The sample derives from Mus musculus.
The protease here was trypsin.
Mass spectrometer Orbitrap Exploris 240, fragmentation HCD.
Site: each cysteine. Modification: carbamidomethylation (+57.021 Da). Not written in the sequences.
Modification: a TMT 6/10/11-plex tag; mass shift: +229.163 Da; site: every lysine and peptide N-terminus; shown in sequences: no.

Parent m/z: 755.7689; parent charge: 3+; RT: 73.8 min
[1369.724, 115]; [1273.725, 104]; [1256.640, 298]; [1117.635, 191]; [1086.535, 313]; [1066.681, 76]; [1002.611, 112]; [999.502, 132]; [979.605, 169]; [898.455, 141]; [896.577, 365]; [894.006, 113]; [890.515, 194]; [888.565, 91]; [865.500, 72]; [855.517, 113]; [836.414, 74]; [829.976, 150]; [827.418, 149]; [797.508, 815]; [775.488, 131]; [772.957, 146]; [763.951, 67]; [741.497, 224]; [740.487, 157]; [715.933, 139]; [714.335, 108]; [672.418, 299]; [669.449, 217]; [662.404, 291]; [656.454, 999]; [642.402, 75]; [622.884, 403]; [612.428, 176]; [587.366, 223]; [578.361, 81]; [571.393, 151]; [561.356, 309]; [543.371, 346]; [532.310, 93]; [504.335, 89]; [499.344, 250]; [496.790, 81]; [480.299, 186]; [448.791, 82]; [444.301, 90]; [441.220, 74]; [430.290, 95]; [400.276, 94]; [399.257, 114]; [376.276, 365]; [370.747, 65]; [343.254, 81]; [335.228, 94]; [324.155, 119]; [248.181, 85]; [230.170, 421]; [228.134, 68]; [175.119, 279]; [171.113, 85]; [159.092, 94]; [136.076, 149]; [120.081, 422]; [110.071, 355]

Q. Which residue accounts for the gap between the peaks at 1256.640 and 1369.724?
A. The observed gap, 113.084, agrees with the residue mass of leucine or isoleucine (L/I), 113.084.

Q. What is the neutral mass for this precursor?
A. Evaluating 3 × (m/z − 1.00728) gives 2264.285 Da.

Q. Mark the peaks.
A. 175.119 -> y1 +R | 441.220 -> y3 +HE | 714.335 -> y5 +CI | 827.418 -> y6 +L | 898.455 -> y7 +A | 999.502 -> y8 +T | 1086.535 -> y9 +S | 1256.640 -> y11 +GL | 1369.724 -> y12 +I | 400.276 -> b2 +VA | 499.344 -> b3 +V | 612.428 -> b4 +I | 669.449 -> b5 +G | 740.487 -> b6 +A | 797.508 -> b7 +G | 896.577 -> b8 +V | 1066.681 -> b10 +IG | 228.134 -> int AGV | 110.071 -> immonium H | 230.170 -> whole tag

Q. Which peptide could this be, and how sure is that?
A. VAVIGAGVIGLSTALCIHER (0.99)
Likely also present: LTVLPPELGNLDLTGQK, 3+, precursor 756.12. Ions: 376.276 -> y1 | 444.301 -> b2 | 504.335 -> y2 | 543.371 -> b3 | 561.356 -> y3 | 656.454 -> b4 | 662.404 -> y4 | 775.488 -> y5 | 890.515 -> y6 | 979.605 -> b7 | 1117.635 -> y8